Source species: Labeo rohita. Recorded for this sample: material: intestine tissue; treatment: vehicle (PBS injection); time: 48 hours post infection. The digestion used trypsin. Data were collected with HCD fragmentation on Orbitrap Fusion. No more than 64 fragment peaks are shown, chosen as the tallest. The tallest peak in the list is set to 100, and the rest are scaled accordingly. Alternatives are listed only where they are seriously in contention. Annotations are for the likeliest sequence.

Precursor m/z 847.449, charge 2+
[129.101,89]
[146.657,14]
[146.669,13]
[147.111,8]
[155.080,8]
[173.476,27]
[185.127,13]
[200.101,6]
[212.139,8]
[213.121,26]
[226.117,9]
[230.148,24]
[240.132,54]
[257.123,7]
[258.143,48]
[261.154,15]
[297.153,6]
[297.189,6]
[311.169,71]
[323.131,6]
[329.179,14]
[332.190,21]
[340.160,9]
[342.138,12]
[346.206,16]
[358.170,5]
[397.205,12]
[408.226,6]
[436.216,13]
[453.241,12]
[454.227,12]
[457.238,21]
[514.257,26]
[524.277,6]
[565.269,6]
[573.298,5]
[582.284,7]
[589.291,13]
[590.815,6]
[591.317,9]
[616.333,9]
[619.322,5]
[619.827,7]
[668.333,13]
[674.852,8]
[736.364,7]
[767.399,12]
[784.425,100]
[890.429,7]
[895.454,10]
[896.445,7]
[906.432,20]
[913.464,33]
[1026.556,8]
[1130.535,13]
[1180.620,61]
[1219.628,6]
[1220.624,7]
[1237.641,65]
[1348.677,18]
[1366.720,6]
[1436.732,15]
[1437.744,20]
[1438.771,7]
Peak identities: 129.101 [a1], 147.111 [y1], 155.080 [GP internal], 185.127 [IA internal], 200.101 [AQ internal], 226.117 [PAG internal], 230.148 [a2], 240.132 [b2-H2O], 257.123 [AQG internal], 258.143 [b2], 261.154 [y2], 311.169 [b3-H2O], 329.179 [b3], 332.190 [y3], 340.160 [QGPG internal], 358.170 [TAQG internal], 397.205 [PGLE internal], 453.241 [PAGNI internal], 457.238 [b4], 514.257 [b5], 524.277 [PAGNIA internal], 590.815 [y12^2], 591.317 [y12^2+i], 616.333 [y6], 619.322 [y13^2], 619.827 [y13^2+i], 668.333 [b7], 767.399 [y8-NH3], 784.425 [y8], 895.454 [y9-H2O], 896.445 [y9-NH3], 913.464 [y9], 1026.556 [y10], 1180.620 [y12], 1219.628 [y13-H2O], 1220.624 [y13-NH3], 1237.641 [y13], 1348.677 [y14-NH3], 1436.732 [y15], 1437.744 [y15+i]
Candidate sequences:
#1 (+57.02)-VTAQGPGLEPAGNIANK (medium, 70%)
#2 anything else (very low, 30%)
Neutral mass: 1692.883 Da